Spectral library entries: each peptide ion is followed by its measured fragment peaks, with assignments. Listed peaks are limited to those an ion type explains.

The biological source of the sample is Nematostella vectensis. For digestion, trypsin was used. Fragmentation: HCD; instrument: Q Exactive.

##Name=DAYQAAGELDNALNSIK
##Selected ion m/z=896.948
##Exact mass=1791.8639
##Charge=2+
#mz	rel. int. %	Annotation
129.103	10	y1-H2O
130.087	8	y1-NH3
136.076	100	imm. Y
147.113	15	y1
157.134	9	int AL-CO
159.077	6	a2
185.129	11	int AL
187.072	16	b2
200.104	11	int QA
201.124	5	int SI
235.108	5	int AY
258.109	8	int AGE
260.198	9	y2
271.141	6	int QAA
292.130	43	int YQ
329.148	5	int AAGE
347.231	10	y3
350.136	25	b3
363.168	15	int AYQ
434.208	4	int AYQA
461.274	20	y4
478.195	15	b4
531.222	5	b5-H2O
532.210	6	b5-NH3
549.232	25	b5
574.357	9	y5
620.269	9	b6
645.394	6	y6
713.372	8	y14-H2O++
759.440	14	y7
806.329	6	b8
874.466	23	y8
987.551	26	y9
1116.595	12	y10
1156.592	6	y11-NH3
1173.615	67	y11
1227.634	4	y12-NH3
1244.655	65	y12
1315.691	44	y13
1426.716	5	y14-NH3
1443.748	4	y14
END
Estimated confidence: very strong

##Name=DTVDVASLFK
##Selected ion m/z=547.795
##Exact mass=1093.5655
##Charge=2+
#mz	rel. int. %	Annotation
84.082	6	imm. K-NH3
86.097	100	imm. L/I
88.040	6	a1
120.081	12	imm. F
129.103	9	y1-H2O
130.087	5	y1-NH3
143.118	11	int VA-CO
147.113	11	y1
171.113	24	int VA
173.129	9	int TV-CO
187.108	7	int VD-CO
189.088	59	a2
199.072	23	b2-H2O
201.124	8	int TV
215.104	12	int VD
217.083	45	b2
276.172	4	y2-H2O
286.142	4	int DVA
294.182	21	y2
298.141	19	b3-H2O
314.172	2	int VDV
316.152	4	b3
373.173	6	int DVAS
407.267	8	y3
413.168	4	b4-H2O
431.179	9	b4
494.300	16	y4
565.337	26	y5
664.406	23	y6
779.432	62	y7
878.501	28	y8
END
Estimated confidence: very strong

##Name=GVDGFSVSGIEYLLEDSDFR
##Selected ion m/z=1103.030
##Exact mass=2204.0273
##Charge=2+
#mz	rel. int. %	Annotation
157.098	8	b2
175.119	8	y1
322.189	32	y2
639.268	8	y5
644.295	9	b7-H2O
768.317	14	y6
881.402	17	y7
1157.545	32	y9
1286.606	43	y10
1399.666	17	y11
1456.716	17	y12
1543.735	100	y13
1642.802	16	y14
1729.840	39	y15
END
Estimated confidence: very strong